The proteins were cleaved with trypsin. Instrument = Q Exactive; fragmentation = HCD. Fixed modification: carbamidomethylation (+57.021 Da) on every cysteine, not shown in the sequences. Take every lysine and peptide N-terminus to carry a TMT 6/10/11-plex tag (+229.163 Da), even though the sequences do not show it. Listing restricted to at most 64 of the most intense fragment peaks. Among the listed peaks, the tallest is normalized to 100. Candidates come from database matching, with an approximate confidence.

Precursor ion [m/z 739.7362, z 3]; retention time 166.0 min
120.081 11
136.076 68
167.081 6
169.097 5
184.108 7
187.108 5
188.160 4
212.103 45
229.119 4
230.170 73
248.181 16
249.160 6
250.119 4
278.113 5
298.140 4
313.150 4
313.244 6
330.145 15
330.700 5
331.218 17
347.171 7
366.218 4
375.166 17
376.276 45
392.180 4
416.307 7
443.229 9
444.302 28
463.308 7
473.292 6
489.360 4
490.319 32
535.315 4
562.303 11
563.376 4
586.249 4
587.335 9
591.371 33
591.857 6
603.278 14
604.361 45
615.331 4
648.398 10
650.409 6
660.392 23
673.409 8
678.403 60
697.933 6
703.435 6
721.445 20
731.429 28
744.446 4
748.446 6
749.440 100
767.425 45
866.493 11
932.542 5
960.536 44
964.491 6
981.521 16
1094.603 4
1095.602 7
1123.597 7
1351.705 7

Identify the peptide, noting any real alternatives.
1. TIFSAPNYLDVYNNK | 99%

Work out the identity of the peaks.
120.081 → F immonium
136.076 → Y immonium
169.097 → int AP
184.108 → int PN-CO
212.103 → int PN
229.119 → int LD
230.170 → cleaved tag
250.119 → int NY-CO
278.113 → int NY
331.218 → b(1)
375.166 → int PNY
376.276 → y(1)
392.180 → int YLD
416.307 → a(2)
444.302 → b(2)
473.292 → y(2)-NH3
490.319 → y(2)
563.376 → a(3)
587.335 → y(3)-NH3
591.371 → b(3)
603.278 → int PNYLD
604.361 → y(3)
650.409 → a(4)
660.392 → b(4)-H2O
678.403 → b(4)
721.445 → a(5)
731.429 → b(5)-H2O
749.440 → b(5)
767.425 → y(4)
866.493 → y(5)
932.542 → a(7)
960.536 → b(7)
964.491 → y(6)-NH3
981.521 → y(6)
1094.603 → y(7)
1095.602 → a(8)
1123.597 → b(8)
1351.705 → b(10)